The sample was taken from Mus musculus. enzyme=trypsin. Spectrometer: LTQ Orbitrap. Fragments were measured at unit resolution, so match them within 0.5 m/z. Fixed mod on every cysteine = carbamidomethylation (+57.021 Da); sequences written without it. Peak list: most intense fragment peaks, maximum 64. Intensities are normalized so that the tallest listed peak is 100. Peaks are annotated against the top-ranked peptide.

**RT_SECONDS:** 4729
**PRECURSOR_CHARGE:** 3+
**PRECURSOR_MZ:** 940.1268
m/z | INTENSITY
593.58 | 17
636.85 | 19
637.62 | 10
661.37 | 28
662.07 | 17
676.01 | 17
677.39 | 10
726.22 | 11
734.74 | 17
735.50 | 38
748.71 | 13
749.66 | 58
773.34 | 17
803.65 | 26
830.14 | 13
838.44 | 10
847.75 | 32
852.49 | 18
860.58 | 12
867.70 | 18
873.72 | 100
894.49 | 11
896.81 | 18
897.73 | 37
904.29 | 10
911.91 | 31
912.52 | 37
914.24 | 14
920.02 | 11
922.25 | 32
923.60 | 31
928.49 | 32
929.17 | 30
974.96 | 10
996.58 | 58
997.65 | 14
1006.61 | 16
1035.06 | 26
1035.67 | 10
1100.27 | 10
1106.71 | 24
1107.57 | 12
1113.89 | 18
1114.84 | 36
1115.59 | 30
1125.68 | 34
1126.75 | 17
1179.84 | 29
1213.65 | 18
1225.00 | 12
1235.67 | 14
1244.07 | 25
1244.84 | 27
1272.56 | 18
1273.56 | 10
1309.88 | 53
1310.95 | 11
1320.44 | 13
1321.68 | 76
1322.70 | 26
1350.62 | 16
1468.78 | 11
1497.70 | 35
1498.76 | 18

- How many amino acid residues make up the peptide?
  A total of 26 residues.

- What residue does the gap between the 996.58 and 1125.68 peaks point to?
  The match is glutamate (E): gap 129.10, residue mass 129.04.

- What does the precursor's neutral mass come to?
  2817.359 Da, where the mass equals 3 times (m/z − 1.00728).

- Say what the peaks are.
  593.58 → y_5
661.37 → y_13^2
676.01 → b_12^2
749.66 → b_13^2
803.65 → y_15^2
838.44 → b_15-18^2
847.75 → b_15^2
852.49 → y_8
873.72 → y_24^3
911.91 → b_16^2
928.49 → y_17^2
996.58 → y_10
997.65 → y_10 isotope
1006.61 → y_19^2
1035.06 → y_20^2
1113.89 → b_21^2
1114.84 → y_21^2
1125.68 → y_11
1126.75 → y_11 isotope
1179.84 → y_22^2
1213.65 → b_11 or b_23^2
1244.07 → y_23^2
1309.88 → y_24^2
1321.68 → y_13
1322.70 → y_13 isotope
1350.62 → b_12
1468.78 → y_14
1497.70 → b_13
1498.76 → b_13 isotope

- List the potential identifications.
  SIMEECGGVHIHFPVEGSGSDTVVIR(+6)
Confidence: 99%